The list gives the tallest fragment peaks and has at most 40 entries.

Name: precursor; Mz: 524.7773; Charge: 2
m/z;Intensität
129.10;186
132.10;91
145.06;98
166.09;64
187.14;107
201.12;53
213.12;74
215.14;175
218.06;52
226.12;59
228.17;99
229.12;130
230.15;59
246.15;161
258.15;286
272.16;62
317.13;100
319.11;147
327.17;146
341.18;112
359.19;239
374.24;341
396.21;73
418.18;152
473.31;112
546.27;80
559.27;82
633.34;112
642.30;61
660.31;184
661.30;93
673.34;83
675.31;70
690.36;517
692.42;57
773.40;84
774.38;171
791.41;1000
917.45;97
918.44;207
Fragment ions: 132.10 -> y1 +L, 246.15 -> y2 +N, 374.24 -> y3 +K, 473.31 -> y4 +V, 633.34 -> y5 +C[Carbamidomethyl], 690.36 -> y6 +G, 791.41 -> y7 +T, 396.21 -> y7^2, 145.06 -> b2 +SG, 258.15 -> b3 +I, 359.19 -> b4 +T, 675.31 -> b7 +GC[Carbamidomethyl]V, 917.45 -> b9 +KN, 229.12 -> y2-NH3, 673.34 -> y6-NH3, 773.40 -> y7-H2O, 774.38 -> y7-NH3, 341.18 -> b4-H2O, 230.15 -> a3, 187.14 -> internal IT-CO, 215.14 -> internal IT, 218.06 -> internal GC[Carbamidomethyl], 228.17 -> internal VK, 272.16 -> internal GIT, 317.13 -> internal GC[Carbamidomethyl]V, 319.11 -> internal TGC[Carbamidomethyl], 418.18 -> internal TGC[Carbamidomethyl]V
Best candidate: SGITGC[Carbamidomethyl]VKNL, 99%
Chemical formula: C43H77N13O15S | Precursor error: +1.7 ppm | Organism: Homo sapiens | Neutral mass: 1047.540 Da | Cleavage: one end was not made by the enzyme | Order not shown by the fragments: S1-G2

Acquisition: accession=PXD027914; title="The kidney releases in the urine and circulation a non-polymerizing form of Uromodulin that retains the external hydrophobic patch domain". Material from Homo sapiens was analysed. The digestion used chymotrypsin. Precursors were fragmented using HCD.